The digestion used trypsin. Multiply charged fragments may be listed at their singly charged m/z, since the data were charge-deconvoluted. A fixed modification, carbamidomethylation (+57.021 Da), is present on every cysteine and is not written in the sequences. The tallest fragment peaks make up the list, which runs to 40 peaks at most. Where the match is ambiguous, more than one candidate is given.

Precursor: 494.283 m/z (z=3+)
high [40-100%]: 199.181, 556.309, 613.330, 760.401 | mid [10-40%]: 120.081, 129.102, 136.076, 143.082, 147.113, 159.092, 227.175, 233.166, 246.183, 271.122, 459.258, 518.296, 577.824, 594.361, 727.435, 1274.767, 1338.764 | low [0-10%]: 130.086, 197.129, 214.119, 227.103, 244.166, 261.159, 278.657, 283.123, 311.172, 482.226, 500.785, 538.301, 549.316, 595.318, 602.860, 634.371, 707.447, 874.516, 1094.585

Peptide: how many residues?
Its length is 14 residues.

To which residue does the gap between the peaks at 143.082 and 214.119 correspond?
The gap comes to 71.037. The residue that fits is alanine (A), residue mass 71.037.

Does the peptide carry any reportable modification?
Yes. To be listed: oxidation on M8.

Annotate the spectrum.
147.113 y1 +K, 246.183 y2 +V, 500.785 y8 2+, 549.316 y9 2+ +P, 577.824 y10 2+ +G, 634.371 y11 2+ +L, 1338.764 y12 +A, 143.082 b2 +AA, 214.119 b3 +A, 129.102 y1-H2O, 130.086 y1-NH3, 1274.767 y12-CH4SO, 120.081 Imm-F

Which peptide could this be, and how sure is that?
{"AAALGPHM(ox)FPLLVK": "99%"}